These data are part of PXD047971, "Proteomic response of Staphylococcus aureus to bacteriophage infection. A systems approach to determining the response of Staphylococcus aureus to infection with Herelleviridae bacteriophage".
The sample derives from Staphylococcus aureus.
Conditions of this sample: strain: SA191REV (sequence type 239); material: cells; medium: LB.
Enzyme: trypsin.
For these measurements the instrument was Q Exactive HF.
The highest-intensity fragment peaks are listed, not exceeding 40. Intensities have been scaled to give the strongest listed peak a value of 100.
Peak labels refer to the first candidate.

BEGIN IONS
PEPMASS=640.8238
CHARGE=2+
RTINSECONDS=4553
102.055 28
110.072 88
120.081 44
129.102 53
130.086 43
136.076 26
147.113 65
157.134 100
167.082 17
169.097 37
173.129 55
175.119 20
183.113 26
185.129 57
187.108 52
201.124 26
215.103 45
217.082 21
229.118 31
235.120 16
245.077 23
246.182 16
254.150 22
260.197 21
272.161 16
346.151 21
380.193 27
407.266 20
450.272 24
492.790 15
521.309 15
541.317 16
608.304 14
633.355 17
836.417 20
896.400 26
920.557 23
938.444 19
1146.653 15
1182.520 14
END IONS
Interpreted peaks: 147.113 y(1) +K | 246.182 y(2) +V | 450.272 y(4) +GF | 896.400 y(8) | 185.129 b(2) +AL | 272.161 b(3) +S | 129.102 y(1)-H2O | 130.086 y(1)-NH3 | 254.150 b(3)-H2O | 157.134 a(2) | 120.081 imm(F)
Match: ALSLDDTN(deam)GFVK (confidence 0.95)
Formula: C56H89N13O21; Mass error: +2.7 ppm; Matched intensity: 38%; Backbone bonds with an ion: 6 of 11